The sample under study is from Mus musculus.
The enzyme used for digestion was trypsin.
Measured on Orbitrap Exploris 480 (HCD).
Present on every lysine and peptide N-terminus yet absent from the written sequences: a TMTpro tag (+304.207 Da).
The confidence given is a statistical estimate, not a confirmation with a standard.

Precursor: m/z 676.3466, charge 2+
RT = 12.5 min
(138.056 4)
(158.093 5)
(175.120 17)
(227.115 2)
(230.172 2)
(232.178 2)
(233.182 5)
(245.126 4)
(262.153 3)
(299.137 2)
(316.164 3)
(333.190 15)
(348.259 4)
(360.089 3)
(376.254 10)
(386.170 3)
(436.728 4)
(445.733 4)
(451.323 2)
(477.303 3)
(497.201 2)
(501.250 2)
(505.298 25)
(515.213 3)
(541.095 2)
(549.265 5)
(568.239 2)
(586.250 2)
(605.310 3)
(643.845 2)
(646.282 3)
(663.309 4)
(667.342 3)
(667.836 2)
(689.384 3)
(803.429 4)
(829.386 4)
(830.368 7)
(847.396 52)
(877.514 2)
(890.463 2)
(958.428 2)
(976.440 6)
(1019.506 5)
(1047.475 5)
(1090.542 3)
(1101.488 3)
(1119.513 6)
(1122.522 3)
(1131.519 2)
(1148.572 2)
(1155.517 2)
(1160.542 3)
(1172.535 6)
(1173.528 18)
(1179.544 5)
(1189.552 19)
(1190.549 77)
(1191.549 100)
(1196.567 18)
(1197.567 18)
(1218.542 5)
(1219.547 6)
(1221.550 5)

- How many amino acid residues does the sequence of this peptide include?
  The peptide has 10 residues.

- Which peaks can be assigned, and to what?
  y8 847.396
b2 505.298
y1 175.120
y3 333.190
b1 376.254
y8-NH3 830.368
y9 976.440
y1-NH3 158.093
y5 549.265
b7 1019.506
y2-NH3 245.126
b5 803.429
y8-H2O 829.386
y6 663.309
a1 348.259
p-H2O^2 667.342
b4 689.384
a2 477.303
b8 1090.542
b9-NH3 1160.542
y3-NH3 316.164
y2 262.153
int. PSNS 386.170
int. PSNSE 515.213
y6-NH3 646.282
y9-H2O 958.428
p-NH3^2 667.836
int. PSN 299.137
int. PSNSEA 586.250
b6 890.463

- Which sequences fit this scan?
  AEPSNSEASR
ID confidence: 99%

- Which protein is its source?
  Rho GTPase-activating protein 32 (Arhgap32, Q811P8), residues 1275 to 1284.

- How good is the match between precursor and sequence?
  m/z (calc) = 676.3423; error = +6.4 ppm.

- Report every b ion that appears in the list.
  b1, b2, b4, b5, b6, b7 and b8.